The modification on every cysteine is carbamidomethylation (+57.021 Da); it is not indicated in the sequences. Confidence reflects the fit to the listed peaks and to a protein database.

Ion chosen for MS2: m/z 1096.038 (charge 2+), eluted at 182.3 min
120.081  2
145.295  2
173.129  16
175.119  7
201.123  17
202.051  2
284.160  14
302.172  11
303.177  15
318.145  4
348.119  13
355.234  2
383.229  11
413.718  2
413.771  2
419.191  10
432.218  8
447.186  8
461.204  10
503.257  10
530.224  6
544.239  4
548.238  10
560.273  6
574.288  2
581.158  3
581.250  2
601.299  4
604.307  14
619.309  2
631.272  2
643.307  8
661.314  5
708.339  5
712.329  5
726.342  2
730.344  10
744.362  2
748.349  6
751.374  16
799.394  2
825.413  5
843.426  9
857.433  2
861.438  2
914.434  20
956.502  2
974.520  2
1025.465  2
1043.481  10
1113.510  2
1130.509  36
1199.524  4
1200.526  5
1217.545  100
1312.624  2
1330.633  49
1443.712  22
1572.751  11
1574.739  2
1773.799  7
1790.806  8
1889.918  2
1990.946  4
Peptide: TVTVW[Dioxidation]ELISSEYFTAEQR
ID confidence: probable
Alternative assignments: none in contention
Molecular formula: C98H147N23O34; Calculated monoisotopic mass: 2190.0481 Da; Intensity explained: 89%; Bonds covered: 16 of 17; Protein: Plectin (PLEC, Q15149); Position in protein: 3387-3404; Order not shown by the fragments: T1-V2
Assigned peaks:
120.081  2 "immonium F"
145.295  2 "none"
173.129  16 "a2"
175.119  7 "y1"
201.123  17 "b2"
202.051  2 "none"
284.160  14 "b3-H2O"
302.172  11 "b3"
303.177  15 "y2"
318.145  4 "int VW[Dioxidation]"
348.119  13 "int W[Dioxidation]E"
355.234  2 "none"
383.229  11 "b4-H2O"
413.718  2 "none"
413.771  2 "none"
419.191  10 "int TVW[Dioxidation]"
432.218  8 "y3"
447.186  8 "int VW[Dioxidation]E"
461.204  10 "int W[Dioxidation]EL"
503.257  10 "y4"
530.224  6 "none"
544.239  4 "none"
548.238  10 "int TVW[Dioxidation]E"
560.273  6 "int VW[Dioxidation]EL"
574.288  2 "int W[Dioxidation]ELI"
581.158  3 "none"
581.250  2 "none"
601.299  4 "b5-H2O"
604.307  14 "y5"
619.309  2 "b5"
631.272  2 "none"
643.307  8 "none"
661.314  5 "none"
708.339  5 "none"
712.329  5 "none"
726.342  2 "none"
730.344  10 "b6-H2O"
744.362  2 "none"
748.349  6 "b6"
751.374  16 "y6"
799.394  2 "none"
825.413  5 "none"
843.426  9 "b7-H2O"
857.433  2 "none"
861.438  2 "b7"
914.434  20 "y7"
956.502  2 "b8-H2O"
974.520  2 "b8"
1025.465  2 "y8-H2O"
1043.481  10 "y8"
1113.510  2 "none"
1130.509  36 "y9"
1199.524  4 "y10-H2O"
1200.526  5 "y10-NH3"
1217.545  100 "y10"
1312.624  2 "y11-H2O"
1330.633  49 "y11"
1443.712  22 "y12"
1572.751  11 "y13"
1574.739  2 "none"
1773.799  7 "y14-NH3"
1790.806  8 "y14"
1889.918  2 "y15"
1990.946  4 "y16"

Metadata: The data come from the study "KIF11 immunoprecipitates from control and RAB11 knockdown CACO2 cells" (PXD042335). The sample was taken from Homo sapiens. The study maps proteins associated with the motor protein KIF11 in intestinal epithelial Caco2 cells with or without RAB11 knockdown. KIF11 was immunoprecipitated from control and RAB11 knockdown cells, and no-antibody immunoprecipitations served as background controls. Peptides were generated by digestion with trypsin. Setup: Q Exactive HF, HCD.